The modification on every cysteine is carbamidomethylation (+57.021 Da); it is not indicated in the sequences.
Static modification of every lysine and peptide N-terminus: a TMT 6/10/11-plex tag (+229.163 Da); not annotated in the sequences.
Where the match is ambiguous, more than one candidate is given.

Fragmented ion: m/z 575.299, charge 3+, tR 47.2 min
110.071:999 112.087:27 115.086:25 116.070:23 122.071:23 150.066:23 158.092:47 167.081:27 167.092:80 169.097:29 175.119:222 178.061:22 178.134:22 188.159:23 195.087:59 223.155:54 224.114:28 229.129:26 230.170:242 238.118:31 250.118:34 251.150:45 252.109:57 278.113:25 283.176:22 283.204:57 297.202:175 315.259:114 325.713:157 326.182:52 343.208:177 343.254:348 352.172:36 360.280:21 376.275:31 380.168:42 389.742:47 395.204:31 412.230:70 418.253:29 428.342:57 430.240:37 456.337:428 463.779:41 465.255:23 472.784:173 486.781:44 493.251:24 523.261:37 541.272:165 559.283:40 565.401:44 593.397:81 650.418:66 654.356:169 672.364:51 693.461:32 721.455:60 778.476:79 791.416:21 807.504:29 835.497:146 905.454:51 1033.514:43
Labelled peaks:
| m/z | ion |
|---|---|
| 110.071 | H immonium |
| 112.087 | R-NH3 immonium |
| 158.092 | y1-NH3+ |
| 167.092 | int(HG-CO) |
| 169.097 | int(PA) |
| 175.119 | y1+ |
| 195.087 | int(HG) |
| 223.155 | int(LH-CO) |
| 229.129 | y2-NH3+ |
| 230.170 | whole tag |
| 251.150 | int(LH) |
| 252.109 | int(GGH) |
| 297.202 | b3++ |
| 315.259 | a1+ |
| 325.713 | b4++ |
| 326.182 | y3-NH3+ |
| 343.208 | y3+ |
| 343.254 | b1+ |
| 389.742 | b6++ |
| 412.230 | y4-H3PO4+ |
| 418.253 | b7++ |
| 428.342 | a2+ |
| 456.337 | b2+ |
| 486.781 | b8++ |
| 541.272 | y5-H3PO4+ |
| 565.401 | a3+ |
| 593.397 | b3+ |
| 650.418 | b4+ |
| 654.356 | y6-H3PO4+ |
| 693.461 | a5+ |
| 721.455 | b5+ |
| 778.476 | b6+ |
| 791.416 | y7-H3PO4+ |
| 807.504 | a7+ |
| 835.497 | b7+ |
| 905.454 | y9-H3PO4+ |
| 1033.514 | y11-H3PO4+ |
Best candidate: LLHGAGGHLES[+79.9663]PAR - near certain, 99%
Bonds covered: 10 of 13
From protein: Fanconi anemia core complex-associated protein 20 (FAAP20, Q6NZ36)
Observed mass: 1722.875 Da
Stretches of unproven order: L9-S11, P12-A13

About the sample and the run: The sample was sourced from Homo sapiens. Sample details: material: biliary tract cancer cells; strain: KKU-100; time: 30 min; extract: Fe(III)-IMAC phosphopeptide enrichment. The proteins underwent trypsin digestion. The instrument was Q Exactive.